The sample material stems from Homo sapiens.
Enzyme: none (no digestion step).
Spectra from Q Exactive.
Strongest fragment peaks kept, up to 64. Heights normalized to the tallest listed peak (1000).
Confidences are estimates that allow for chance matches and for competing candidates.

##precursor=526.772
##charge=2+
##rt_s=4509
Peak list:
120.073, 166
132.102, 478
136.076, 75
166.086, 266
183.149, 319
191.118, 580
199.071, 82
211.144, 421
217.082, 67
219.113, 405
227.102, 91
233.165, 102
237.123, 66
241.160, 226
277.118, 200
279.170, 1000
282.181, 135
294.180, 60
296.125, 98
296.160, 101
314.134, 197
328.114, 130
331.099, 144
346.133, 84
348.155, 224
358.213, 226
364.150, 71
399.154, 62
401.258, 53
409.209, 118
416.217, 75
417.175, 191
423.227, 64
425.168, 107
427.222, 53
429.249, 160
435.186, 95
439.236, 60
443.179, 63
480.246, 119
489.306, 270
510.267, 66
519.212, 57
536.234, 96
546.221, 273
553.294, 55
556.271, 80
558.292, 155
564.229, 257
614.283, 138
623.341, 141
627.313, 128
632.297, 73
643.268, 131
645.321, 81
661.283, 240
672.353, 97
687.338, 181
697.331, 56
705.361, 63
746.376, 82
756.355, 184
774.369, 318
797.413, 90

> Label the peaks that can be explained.
132.102 is y1, 279.170 is y2, 489.306 is y4, 219.113 is b2, 348.155 is b3, 435.186 is b4, 564.229 is b5, 661.283 is b6, 774.369 is b7, 417.175 is b4-H2O, 546.221 is b5-H2O, 643.268 is b6-H2O, 756.355 is b7-H2O, 191.118 is a2, 536.234 is a5, 746.376 is a7, 183.149 is internal PL-CO, 199.071 is internal ES-H2O, 211.144 is internal PL, 217.082 is internal ES, 227.102 is internal EP, 277.118 is internal FE, 296.125 is internal SEP-H2O, 314.134 is internal SEP, 358.213 is internal PLF, 364.150 is internal FES, 427.222 is internal SEPL, 443.179 is internal ESEP

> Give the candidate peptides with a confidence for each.
AFESEPLFL
P(correct): 99%

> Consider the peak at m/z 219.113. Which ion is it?
Peak at m/z 219.113, assigned b2: the first 2 residues (AF), charge 1+.

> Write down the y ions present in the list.
y1, y2 and y4.